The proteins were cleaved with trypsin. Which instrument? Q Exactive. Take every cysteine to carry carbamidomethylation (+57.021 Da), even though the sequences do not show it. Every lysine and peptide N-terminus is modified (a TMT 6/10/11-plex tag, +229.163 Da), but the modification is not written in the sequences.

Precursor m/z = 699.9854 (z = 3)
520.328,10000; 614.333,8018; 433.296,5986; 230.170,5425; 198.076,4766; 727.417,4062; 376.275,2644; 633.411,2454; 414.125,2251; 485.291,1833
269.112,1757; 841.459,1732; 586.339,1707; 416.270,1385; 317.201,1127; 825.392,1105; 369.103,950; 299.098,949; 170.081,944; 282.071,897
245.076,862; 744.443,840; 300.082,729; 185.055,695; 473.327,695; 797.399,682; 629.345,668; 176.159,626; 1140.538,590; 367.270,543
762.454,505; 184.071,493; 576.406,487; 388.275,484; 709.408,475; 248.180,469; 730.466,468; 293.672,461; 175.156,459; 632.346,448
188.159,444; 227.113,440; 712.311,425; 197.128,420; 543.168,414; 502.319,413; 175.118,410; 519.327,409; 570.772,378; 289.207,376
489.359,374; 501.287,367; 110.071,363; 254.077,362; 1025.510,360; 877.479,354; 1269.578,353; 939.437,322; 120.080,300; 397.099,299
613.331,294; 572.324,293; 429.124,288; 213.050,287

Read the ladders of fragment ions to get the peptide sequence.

The precursor has m/z 699.9854 and charge 3+, which gives a neutral mass of 2096.934 Da.

y ions, from the C-terminus, starting at water plus a proton (19.018):
y1 376.275: +357.257 = K(+229.16)
y2 433.296: +57.021 = G
y3 520.328: +87.032 = S
y4 633.411: +113.083 = L/I
y5 762.454: +129.043 = E
y6 877.479: +115.025 = D
Last y ion to MH+: 1220.46 = a gap that this step does not resolve

The b ions, taken from the N-terminus, build up from a proton (1.007):
b1 317.201: +316.194 = S with the terminal +229.16
b2 416.270: +99.069 = V
b(n) 712.311: +296.041 = a gap that this step does not resolve
b(n) 825.392: +113.081 = L/I
b(n) 939.437: +114.045 = N

The complement of y 877.479 lies 282.03 from b 939.437: a gap that this step does not resolve

Sequence with mass gaps: SV[gap 296.041]LN[gap 282.03]DELSGK. Leu and Ile weigh the same, so both are written L.

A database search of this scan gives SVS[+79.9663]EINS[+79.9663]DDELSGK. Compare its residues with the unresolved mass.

S[+79.9663]E accounts for the 296.041 gap (calc. 296.041).
S[+79.9663]D accounts for the 282.03 gap (calc. 282.025).
Calculated mass 2096.932 Da; observed 2096.934 Da.

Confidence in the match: very strong
Interpreted peaks:
mz,ion
230.170,tag ion
245.076,DE internal
289.207,a1
317.201,b1
376.275,y1
388.275,a2
416.270,b2
433.296,y2
485.291,b3-H3PO4
502.319,y3-H2O
520.328,y3
614.333,b4-H3PO4
633.411,y4
712.311,b4
727.417,b5-H3PO4
744.443,y5-H2O
762.454,y5
797.399,a5
825.392,b5
841.459,b6-H3PO4
877.479,y6
939.437,b6